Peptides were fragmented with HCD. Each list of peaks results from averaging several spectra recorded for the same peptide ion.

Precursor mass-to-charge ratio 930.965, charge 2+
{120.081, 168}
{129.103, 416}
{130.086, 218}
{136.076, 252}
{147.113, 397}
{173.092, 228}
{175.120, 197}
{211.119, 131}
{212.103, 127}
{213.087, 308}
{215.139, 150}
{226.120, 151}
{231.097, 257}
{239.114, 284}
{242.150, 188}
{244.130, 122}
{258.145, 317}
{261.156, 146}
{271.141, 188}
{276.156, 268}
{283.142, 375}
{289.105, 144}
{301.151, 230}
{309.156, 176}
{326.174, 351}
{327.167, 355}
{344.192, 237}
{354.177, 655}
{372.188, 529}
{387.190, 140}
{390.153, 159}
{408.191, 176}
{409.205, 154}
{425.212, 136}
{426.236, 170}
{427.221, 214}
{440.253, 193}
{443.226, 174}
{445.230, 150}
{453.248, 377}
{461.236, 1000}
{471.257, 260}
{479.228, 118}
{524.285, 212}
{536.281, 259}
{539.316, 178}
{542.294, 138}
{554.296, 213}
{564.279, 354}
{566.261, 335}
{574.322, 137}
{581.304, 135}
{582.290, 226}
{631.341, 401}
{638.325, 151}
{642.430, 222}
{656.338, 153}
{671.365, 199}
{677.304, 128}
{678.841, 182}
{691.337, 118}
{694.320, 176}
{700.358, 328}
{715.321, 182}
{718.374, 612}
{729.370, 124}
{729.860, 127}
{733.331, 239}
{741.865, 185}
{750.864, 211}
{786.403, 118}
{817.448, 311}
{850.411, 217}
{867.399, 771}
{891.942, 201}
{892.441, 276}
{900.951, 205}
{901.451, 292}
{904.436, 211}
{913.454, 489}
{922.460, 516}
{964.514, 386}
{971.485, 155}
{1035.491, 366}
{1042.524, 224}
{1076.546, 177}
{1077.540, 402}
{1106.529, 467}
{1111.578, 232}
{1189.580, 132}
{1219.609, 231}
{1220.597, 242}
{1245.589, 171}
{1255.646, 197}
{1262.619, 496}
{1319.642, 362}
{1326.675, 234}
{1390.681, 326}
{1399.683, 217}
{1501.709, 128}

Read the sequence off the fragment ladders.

The precursor ion at m/z 930.965 carries charge 2+, so its neutral mass is 1859.915 Da.

y series | from C-terminus | start H2O + H+ (19.018):
y1 147.113: +128.095 = K
y2 261.156: +114.043 = N
y3 408.191: +147.035 = M(+15.99)
y4 479.228: +71.037 = A
y5 566.261: +87.033 = S
y6 694.320: +128.059 = Q
y ion 850.411: +156.091 = possibly R, or G + V (order not shown)
y ion 1035.491: +185.080 = possibly A + N, or G + Q (order not shown)
y ion 1106.529: +71.038 = A
y ion 1262.619: +156.090 = possibly R, or G + V (order not shown)
y ion 1319.642: +57.023 = G
y ion 1390.681: +71.039 = A
How far from the last y ion to MH+? 470.24 = a gap, left open

In the b series, reading runs from the N-terminus and begins at a proton (1.007):
b2 173.092: +172.085 = possibly A + T (order not shown)
b3 244.130: +71.038 = A
b4 301.151: +57.021 = G
b5 372.188: +71.037 = A
b6 471.257: +99.069 = V
b7 542.294: +71.037 = A
b ion 656.338: +114.044 = tentatively N, or G + G

b 656.338 plus y 1262.619 differs from the neutral mass plus two protons by 57.03 = G
b 656.338 plus y 1106.529 differs from the neutral mass plus two protons by 99.06 = V

Partial sequence: <gap 172.085>AGAVAGGVA<gap 185.080><gap 156.091>QSAM(+15.99)NK.

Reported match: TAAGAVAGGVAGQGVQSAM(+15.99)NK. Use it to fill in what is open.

172.085: TA, 172.085 by calculation
185.080: GQ, 185.080 by calculation
156.091: GV, 156.090 by calculation
The peptide's calculated mass is 1859.916 Da.

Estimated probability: 99%
Marked peaks:
  129.10 y1-H2O
  130.09 y1-NH3
  147.11 y1
  173.09 b2
  226.12 b3-H2O
  242.15 int(AVA)
  244.13 b3
  261.16 y2
  271.14 int(AAGA)
  283.14 b4-H2O
  301.15 b4
  344.19 a5
  354.18 b5-H2O
  372.19 b5
  408.19 y3
  453.25 b6-H2O
  471.26 b6
  479.23 y4
  524.29 b7-H2O
  542.29 b7
  566.26 y5
  581.30 b8-H2O
  638.33 b9-H2O
  656.34 b9
  694.32 y6
  786.40 y8-CH4SO
  850.41 y8
  922.46 precursor-NH3 2+
  971.49 y10-CH4SO
  1035.49 y10
  1042.52 y11-CH4SO
  1106.53 y11
  1245.59 y13-NH3
  1255.65 y14-CH4SO
  1262.62 y13
  1319.64 y14
  1326.68 y15-CH4SO
  1390.68 y15